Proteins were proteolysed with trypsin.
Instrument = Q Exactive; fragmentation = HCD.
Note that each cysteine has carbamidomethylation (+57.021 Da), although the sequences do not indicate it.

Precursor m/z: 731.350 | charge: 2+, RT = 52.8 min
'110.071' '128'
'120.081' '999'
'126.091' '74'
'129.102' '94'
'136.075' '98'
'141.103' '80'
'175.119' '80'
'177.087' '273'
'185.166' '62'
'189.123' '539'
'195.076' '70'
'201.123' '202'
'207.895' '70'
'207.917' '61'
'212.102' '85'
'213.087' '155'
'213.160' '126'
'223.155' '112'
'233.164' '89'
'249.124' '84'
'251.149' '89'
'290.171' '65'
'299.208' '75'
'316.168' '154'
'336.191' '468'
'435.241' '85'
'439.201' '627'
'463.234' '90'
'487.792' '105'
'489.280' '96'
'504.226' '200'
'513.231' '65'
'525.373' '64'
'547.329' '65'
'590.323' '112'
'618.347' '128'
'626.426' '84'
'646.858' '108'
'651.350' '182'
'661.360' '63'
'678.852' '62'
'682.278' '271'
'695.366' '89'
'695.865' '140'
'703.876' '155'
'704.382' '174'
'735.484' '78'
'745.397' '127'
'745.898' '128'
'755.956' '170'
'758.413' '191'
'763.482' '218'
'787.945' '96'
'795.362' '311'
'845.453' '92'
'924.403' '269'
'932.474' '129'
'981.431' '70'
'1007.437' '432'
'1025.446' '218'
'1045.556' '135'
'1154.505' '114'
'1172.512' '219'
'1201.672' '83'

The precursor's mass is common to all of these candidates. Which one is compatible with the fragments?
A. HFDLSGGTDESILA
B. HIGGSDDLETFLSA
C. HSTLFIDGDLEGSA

HIGGSDDLETFLSA, option B. For the b and y ions, the match counts are 0 for A, 9 for B and 1 for C.

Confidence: 99%
Identified fragments: imm(H) (110.071); imm(F) (120.081); y(2) (177.087); a(2) (223.155); b(2) (251.149); y(3) (290.171); b(10)-H2O^2+ (504.226); b(10)^2+ (513.231); b(7) (682.278); b(8) (795.362); b(9) (924.403); b(10)-H2O (1007.437); b(10) (1025.446); b(11) (1172.512)